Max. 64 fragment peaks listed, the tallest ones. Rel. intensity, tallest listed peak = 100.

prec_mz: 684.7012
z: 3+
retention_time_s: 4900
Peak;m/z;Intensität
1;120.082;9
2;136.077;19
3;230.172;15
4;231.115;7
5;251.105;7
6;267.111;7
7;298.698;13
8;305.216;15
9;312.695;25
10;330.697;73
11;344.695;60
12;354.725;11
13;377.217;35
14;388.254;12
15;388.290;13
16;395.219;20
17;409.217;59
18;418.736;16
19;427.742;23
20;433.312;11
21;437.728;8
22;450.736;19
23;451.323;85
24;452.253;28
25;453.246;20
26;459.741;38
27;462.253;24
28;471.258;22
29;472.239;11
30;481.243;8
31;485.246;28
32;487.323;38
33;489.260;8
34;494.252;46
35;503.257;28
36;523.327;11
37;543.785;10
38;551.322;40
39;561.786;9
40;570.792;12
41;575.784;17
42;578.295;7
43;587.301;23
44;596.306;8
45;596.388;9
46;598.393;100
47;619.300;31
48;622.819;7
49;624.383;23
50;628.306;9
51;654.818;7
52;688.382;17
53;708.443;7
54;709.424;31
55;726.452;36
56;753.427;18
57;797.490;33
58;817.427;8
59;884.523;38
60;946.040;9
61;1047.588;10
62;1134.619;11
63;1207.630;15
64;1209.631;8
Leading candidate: [TMTpro]-M[Oxidation]VHETSYSAQFK[TMTpro], very strong
Modified residues: a TMTpro tag on the N-terminus, oxidation on M1 and a TMTpro tag on K12 | Monoisotopic mass: 2051.0643 Da | Precursor error: +8.5 ppm | Protein's organism: Mus musculus | Observed mass: 2051.082 Da
Ions assigned:
| m/z | ion |
|---|---|
| 598.39 | y2 |
| 451.32 | y1 |
| 344.70 | b3++ |
| 409.22 | b4++ |
| 494.25 | b6-H2O++ |
| 551.32 | b2 |
| 487.32 | b2-CH4SO |
| 884.52 | y5 |
| 459.74 | b5++ |
| 726.45 | y3 |
| 797.49 | y4 |
| 619.30 | b8-H2O++ |
| 709.42 | y3-NH3 |
| 452.25 | b1 |
| 503.26 | b6++ |
| 624.38 | b3-CH4SO |
| 450.74 | b5-H2O++ |
| 136.08 | immonium Y |
| 753.43 | b4-CH4SO |
| 688.38 | b3 |
| 575.78 | b7-H2O++ |
| 305.22 | tag ion |
| 433.31 | y1-H2O |
| 1134.62 | y7 |
| 523.33 | a2 |
| 1047.59 | y6 |
| 628.31 | b8++ |
| 120.08 | immonium F |
| 817.43 | b4 |
| 267.11 | int HE |
| 251.11 | int SY |
| 654.82 | b9-H2O++ |
| 708.44 | y3-H2O |

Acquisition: Organism(s): Mus musculus. Conditions of this sample: run type: fraction series; material: hippocampus; fraction: 1. The peptides come from proteins digested with trypsin. These are HCD spectra acquired on Orbitrap Exploris 480.